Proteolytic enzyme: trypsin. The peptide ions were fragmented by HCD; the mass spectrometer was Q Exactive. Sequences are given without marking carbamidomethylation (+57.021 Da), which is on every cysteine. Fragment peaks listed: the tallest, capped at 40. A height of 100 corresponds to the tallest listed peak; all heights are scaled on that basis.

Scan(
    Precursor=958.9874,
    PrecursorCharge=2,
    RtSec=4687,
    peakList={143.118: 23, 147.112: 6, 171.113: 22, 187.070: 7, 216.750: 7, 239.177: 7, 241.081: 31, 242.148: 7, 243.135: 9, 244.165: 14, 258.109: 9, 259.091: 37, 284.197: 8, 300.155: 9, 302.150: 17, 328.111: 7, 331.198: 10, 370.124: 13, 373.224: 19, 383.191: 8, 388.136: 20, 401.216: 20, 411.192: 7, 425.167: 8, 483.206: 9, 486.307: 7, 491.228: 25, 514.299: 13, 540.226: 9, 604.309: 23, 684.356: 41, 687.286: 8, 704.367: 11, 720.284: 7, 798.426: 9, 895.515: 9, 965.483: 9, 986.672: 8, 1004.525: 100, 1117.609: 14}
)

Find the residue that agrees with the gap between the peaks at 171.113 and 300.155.
The residue mass of glutamate (E) is 129.043, which matches the gap of 129.042.

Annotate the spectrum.
ion	m/z
y1 +K	147.112
y2 +P	244.165
y3 +S	331.198
y4 +C	491.228
y5 +L	604.309
y9	1004.525
y10 +L	1117.609
b2 +GI	171.113
b3 +E	300.155
b6 +EEE	687.286
b4-18	411.192
b5-18	540.226
a2	143.118
internal EE-18	241.081
internal IE	243.135
internal EE	259.091
internal PGF	302.150
internal EEE-18	370.124
internal EEE	388.136
internal PGFV	401.216
internal PGFVL	514.299

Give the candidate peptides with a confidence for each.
{"GIEEEEILPGFVLCSPK": "99%"}

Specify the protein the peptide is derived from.
Elongation factor 1-alpha (MMYC01_207694, A0A175VWA8), residues 570 to 586.

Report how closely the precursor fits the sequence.
theoretical_mz=958.9873; error=+0.1 ppm.

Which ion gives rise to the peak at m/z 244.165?
The signal at m/z 244.165 is annotated y2: the last 2 residues (PK), charge 1+.

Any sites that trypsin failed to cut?
No missed sites.